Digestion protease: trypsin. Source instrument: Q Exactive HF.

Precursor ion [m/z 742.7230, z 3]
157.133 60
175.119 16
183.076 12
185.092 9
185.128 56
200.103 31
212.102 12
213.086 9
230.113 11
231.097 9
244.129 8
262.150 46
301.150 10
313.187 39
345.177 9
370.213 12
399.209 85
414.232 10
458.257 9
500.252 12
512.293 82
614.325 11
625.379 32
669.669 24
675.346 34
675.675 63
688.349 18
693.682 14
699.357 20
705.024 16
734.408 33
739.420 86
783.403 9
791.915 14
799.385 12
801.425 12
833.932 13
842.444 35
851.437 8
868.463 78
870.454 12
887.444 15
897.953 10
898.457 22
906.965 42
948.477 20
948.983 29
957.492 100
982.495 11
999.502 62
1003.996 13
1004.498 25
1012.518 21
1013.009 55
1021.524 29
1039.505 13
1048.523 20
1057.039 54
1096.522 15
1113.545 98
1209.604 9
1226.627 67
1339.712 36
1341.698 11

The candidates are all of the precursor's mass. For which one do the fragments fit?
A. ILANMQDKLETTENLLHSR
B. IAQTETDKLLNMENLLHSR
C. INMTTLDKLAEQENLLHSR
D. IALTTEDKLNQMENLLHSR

B = IAQTETDKLLNMENLLHSR. The counts of b and y ions that match are 11 for A, 24 for B, 10 for C and 15 for D.

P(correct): 99%
Assignments: 175.119 is y1 | 262.150 is y2 | 399.209 is y3 | 512.293 is y4 | 625.379 is y5 | 739.420 is y6 | 370.213 is y6^2 | 868.463 is y7 | 999.502 is y8 | 500.252 is y8^2 | 1113.545 is y9 | 1226.627 is y10 | 1339.712 is y11 | 734.408 is y12^2 | 791.915 is y13^2 | 842.444 is y14^2 | 906.965 is y15^2 | 957.492 is y16^2 | 1021.524 is y17^2 | 1057.039 is y18^2 | 705.024 is y18^3 | 185.128 is b2 | 313.187 is b3 | 414.232 is b4 | 887.444 is b8 | 851.437 is y7-NH3 | 1096.522 is y9-NH3 | 1209.604 is y10-NH3 | 783.403 is y13-NH3^2 | 833.932 is y14-NH3^2 | 897.953 is y15-H2O^2 | 898.457 is y15-NH3^2 | 948.477 is y16-H2O^2 | 948.983 is y16-NH3^2 | 1012.518 is y17-H2O^2 | 1013.009 is y17-NH3^2 | 1048.523 is y18-NH3^2 | 157.133 is a2 | 200.103 is internal-AQ | 212.102 is internal-QT-H2O | 213.086 is internal-TE-H2O | 230.113 is internal-QT | 231.097 is internal-TE | 244.129 is internal-DK | 301.150 is internal-AQT | 345.177 is internal-TDK | 458.257 is internal-TDKL